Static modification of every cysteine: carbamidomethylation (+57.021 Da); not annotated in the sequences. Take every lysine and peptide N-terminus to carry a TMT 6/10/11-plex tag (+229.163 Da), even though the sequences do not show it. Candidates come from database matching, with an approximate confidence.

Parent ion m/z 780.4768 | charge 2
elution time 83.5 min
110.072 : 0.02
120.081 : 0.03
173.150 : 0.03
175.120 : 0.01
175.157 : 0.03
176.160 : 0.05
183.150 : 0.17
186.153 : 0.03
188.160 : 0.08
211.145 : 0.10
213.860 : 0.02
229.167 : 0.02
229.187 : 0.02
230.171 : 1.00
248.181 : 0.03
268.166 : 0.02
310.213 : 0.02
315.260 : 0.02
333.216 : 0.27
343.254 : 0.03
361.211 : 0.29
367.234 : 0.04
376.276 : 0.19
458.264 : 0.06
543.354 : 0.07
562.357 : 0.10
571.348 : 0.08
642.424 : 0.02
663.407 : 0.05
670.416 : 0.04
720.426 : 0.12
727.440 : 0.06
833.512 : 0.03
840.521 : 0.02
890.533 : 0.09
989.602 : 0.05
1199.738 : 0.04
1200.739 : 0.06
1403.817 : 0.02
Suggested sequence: MPIVGLGTWK, probability 70%; MPLVGLGTWK, probability 30%
These differ only by I and L, which have the same mass.
Measured neutral mass: 1558.939 Da
Annotated peaks, assuming the first: 183.150 int(PI-CO); 211.145 int(PI); 230.171 cleaved tag; 310.213 int(PIV); 333.216 a1; 361.211 b1; 367.234 int(PIVG); 376.276 y1; 458.264 b2; 543.354 a3; 562.357 y2; 571.348 b3; 642.424 a4; 663.407 y3; 670.416 b4; 720.426 y4; 727.440 b5; 833.512 y5; 840.521 b6; 890.533 y6; 989.602 y7; 1199.738 y9; 1200.739 y9 13C

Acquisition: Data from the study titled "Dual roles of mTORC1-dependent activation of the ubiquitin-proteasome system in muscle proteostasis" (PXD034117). Species sampled: Mus musculus. The sample: material: skeletal muscle. The digesting enzyme was trypsin. The instrument was Q Exactive HF.